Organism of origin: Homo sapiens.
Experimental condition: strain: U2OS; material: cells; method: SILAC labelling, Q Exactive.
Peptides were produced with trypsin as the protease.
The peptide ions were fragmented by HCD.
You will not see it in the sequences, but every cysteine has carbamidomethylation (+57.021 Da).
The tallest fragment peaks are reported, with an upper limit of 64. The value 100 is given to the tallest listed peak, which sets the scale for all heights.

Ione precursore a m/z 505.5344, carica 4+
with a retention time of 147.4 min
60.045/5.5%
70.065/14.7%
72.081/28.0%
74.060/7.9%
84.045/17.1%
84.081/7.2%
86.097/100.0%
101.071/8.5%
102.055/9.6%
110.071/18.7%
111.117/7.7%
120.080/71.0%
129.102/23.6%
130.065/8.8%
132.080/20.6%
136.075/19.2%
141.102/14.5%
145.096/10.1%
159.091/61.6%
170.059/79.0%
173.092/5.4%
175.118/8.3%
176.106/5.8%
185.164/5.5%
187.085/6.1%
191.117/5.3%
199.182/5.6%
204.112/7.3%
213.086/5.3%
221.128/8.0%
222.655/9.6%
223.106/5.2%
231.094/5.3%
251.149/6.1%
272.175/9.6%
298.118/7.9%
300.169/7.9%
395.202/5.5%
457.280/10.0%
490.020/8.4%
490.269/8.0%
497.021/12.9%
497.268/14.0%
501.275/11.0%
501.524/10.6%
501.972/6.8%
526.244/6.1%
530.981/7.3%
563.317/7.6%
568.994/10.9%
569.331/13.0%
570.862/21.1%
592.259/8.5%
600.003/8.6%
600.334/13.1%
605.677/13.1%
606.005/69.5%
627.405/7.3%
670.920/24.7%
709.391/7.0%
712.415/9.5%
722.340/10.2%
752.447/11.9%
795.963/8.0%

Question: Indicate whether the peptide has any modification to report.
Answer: No, nothing to report.

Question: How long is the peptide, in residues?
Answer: It contains 16 residues.

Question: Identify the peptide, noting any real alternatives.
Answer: WQNSYSIKVVLQELRR
Assignment confidence: 99%

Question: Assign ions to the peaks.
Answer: 175.12 = y1+; 222.66 = y3++; 457.28 = y7++; 570.86 = y9++; 627.41 = y10++; 670.92 = y11++; 752.45 = y12++; 501.97 = y12+++; 795.96 = y13++; 530.98 = y13+++; 568.99 = y14+++; 298.12 = b2-NH3+; 501.28 = parent-NH3++++; 60.05 = immonium S; 72.08 = immonium V; 84.05 = immonium E-H2O; 84.08 = immonium K-NH3; 86.10 = immonium L/I; 101.07 = immonium Q; 102.06 = immonium E; 136.08 = immonium Y; 159.09 = immonium W; 501.52 = parent-NH3++++ isotope; 569.33 = y14+++ isotope

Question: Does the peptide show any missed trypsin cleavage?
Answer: 2 in total, after K8 and R15.

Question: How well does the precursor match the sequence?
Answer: The expected m/z is 505.5338, making the error +1.2 ppm.

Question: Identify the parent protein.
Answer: Ubiquitin-conjugating enzyme E2 variant 1 (UBE2V1, Q13404), residues 111 to 126; the same sequence is also encoded elsewhere (other genes: 1).

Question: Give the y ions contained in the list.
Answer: y1, y3, y7, y9, y10, y11, y12, y13 and y14.